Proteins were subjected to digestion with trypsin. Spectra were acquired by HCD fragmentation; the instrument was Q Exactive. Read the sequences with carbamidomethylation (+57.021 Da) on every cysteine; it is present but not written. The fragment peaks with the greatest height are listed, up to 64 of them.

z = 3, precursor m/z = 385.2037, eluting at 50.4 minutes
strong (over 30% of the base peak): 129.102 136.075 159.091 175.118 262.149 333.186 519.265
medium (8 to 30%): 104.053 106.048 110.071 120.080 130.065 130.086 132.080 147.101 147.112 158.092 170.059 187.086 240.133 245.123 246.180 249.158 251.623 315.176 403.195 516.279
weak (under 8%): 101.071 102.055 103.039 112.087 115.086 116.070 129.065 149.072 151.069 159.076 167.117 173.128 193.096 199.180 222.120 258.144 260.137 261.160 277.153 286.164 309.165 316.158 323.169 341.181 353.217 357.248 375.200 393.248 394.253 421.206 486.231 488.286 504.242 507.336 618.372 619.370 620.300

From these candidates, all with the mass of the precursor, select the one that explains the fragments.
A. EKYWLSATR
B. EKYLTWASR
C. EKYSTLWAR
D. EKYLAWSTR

The answer is B, EKYLTWASR. Series b and y, matched ions: 3 for A, 7 for B, 3 for C and 3 for D.

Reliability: 0.99
Marked peaks:
102.055: a1
112.087: imm R-NH3
136.075: imm Y
158.092: y1-NH3
159.076: int. AS
159.091: imm W
175.118: y1
240.133: b2-H2O
245.123: y2-NH3
249.158: int. YL-CO
251.623: y4-NH3^2+
258.144: b2
260.137: y4^2+
262.149: y2
277.153: int. YL
309.165: b5-H2O^2+
315.176: y3-H2O
316.158: y3-NH3
333.186: y3
403.195: b3-H2O
421.206: b3
516.279: b4-H2O
519.265: y4